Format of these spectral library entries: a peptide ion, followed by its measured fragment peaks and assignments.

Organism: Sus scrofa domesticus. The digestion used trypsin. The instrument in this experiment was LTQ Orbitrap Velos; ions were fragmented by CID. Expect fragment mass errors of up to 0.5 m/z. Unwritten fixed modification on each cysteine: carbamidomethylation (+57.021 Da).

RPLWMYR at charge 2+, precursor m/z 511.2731
157.12 32 y1-H2O
158.11 28
175.06 57 y1
176.17 6
206.15 25
237.17 21 b2-NH3
254.21 10 b2
262.27 7
267.33 8
290.33 14
321.37 45
332.32 8
349.30 20 b3-H2O
350.33 9
367.45 15 b3
410.51 7
426.53 7
433.36 10 y6++
452.18 8 y3-NH3
466.40 6
469.23 9 y3
470.26 7
472.77 18
473.43 10
476.22 7
480.64 6
481.69 62
482.37 25
483.26 8
536.28 13 b4-NH3
553.38 21 b4
554.44 6 b4 M+1
613.76 7
638.40 15
639.43 18
655.42 62 y4
656.42 44
657.37 9
658.34 6
662.10 9
666.66 14
667.43 27 b5-NH3
668.51 16
684.38 49 b5
685.48 19 b5 M+1
686.55 6
768.54 21 y5
769.55 22
801.65 9
802.60 16
804.52 7
819.55 16 a6
820.65 11
829.68 7
830.53 17 b6-NH3
831.63 11 b6-NH3 M+1
847.53 39 b6
848.58 33
849.63 6
865.52 100 y6
866.57 54 y6 M+1
867.53 15
962.67 30
963.60 29
Probability correct: 0.99